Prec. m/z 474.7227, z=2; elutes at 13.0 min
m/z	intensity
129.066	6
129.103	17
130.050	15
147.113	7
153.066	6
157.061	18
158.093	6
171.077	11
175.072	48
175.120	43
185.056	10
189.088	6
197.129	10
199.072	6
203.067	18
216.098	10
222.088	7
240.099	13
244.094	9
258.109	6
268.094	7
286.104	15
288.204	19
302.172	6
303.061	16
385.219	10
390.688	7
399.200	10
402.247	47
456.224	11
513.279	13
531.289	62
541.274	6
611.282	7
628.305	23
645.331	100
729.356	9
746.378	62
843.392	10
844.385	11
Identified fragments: 175.12 is y1 +R, 288.20 is y2 +I, 402.25 is y3 +N, 531.29 is y4 +E, 645.33 is y5 +N, 746.38 is y6 +T, 203.07 is b2 +DS, 158.09 is y1-17, 385.22 is y3-17, 513.28 is y4-18, 628.31 is y5-17, 729.36 is y6-17, 185.06 is b2-18, 286.10 is b3-18, 175.07 is a2, 171.08 is internal ST-18, 189.09 is internal ST, 216.10 is internal TN, 244.09 is internal NE
Potential peptides:
* DSTNENIR - 0.99
Modified residues: none
Chemical formula: C36H61N13O17
Mass error: +0.0 ppm
Matched intensity: 72%
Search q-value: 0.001
Precursor neutral mass: 947.431 Da
Residues whose order the peaks leave open: D1-S2

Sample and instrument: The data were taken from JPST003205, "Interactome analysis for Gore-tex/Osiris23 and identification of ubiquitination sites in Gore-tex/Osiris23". The sample derives from Drosophila melanogaster. The study asks how the ER protein Gore-tex/Osiris23 (Gox) drives nanopore formation in Drosophila olfactory hair cuticle through ER-phagy and endocytosis. Affinity purification mass spectrometry of tagged Gox expressed in S2 cells was used to find interacting proteins, and a PTM analysis mapped Gox ubiquitination sites. Experimental condition: strain: Schneider 2 (S2) cells; material: cultured cells; medium: Sf-900II serum-free medium. Digestion of the proteins employed trypsin.